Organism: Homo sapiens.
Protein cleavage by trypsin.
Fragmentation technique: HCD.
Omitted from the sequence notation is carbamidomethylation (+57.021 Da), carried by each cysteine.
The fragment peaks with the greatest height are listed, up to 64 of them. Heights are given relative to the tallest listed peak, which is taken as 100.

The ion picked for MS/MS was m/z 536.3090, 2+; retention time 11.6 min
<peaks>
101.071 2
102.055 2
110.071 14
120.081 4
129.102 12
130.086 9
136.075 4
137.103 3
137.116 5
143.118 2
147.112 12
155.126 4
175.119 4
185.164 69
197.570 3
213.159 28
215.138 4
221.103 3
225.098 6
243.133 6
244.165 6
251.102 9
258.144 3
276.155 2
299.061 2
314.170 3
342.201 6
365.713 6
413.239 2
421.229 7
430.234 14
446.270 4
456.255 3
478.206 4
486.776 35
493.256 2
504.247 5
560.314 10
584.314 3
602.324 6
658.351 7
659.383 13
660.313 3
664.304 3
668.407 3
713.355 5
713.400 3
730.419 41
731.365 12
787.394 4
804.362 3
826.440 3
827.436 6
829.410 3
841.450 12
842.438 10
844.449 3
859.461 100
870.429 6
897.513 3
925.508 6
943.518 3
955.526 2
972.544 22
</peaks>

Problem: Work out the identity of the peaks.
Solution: 101.07 imm. Q; 102.06 imm. E; 129.10 y1-H2O; 130.09 y1-NH3; 147.11 y1; 185.16 a2; 213.16 b2; 215.14 internal-LE-CO; 243.13 internal-LE; 258.14 y2-H2O; 276.16 y2; 314.17 internal-LEA; 342.20 b3; 365.71 y6^2; 413.24 b4; 421.23 y7-H2O^2; 430.23 y7^2; 456.26 internal-EAVR; 486.78 y8^2; 560.31 y4; 659.38 y5; 668.41 b6; 730.42 y6; 841.45 y7-H2O; 842.44 y7-NH3; 859.46 y7; 897.51 a8; 925.51 b8; 955.53 y8-NH3; 972.54 y8

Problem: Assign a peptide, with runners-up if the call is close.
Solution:
1. VLEAVRQEK (0.99)

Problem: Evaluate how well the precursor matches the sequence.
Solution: Calc. m/z 536.3115, error -4.6 ppm.

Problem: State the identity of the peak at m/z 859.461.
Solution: The annotation at m/z 859.461 is y7, which stands for the last 7 residues (EAVRQEK), charge 1+.

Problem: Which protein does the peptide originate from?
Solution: Kinesin-like protein KIF15 (KIF15, Q9NS87), residues 934 to 942.

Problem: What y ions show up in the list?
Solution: y1, y2, y4, y5, y6, y7 and y8.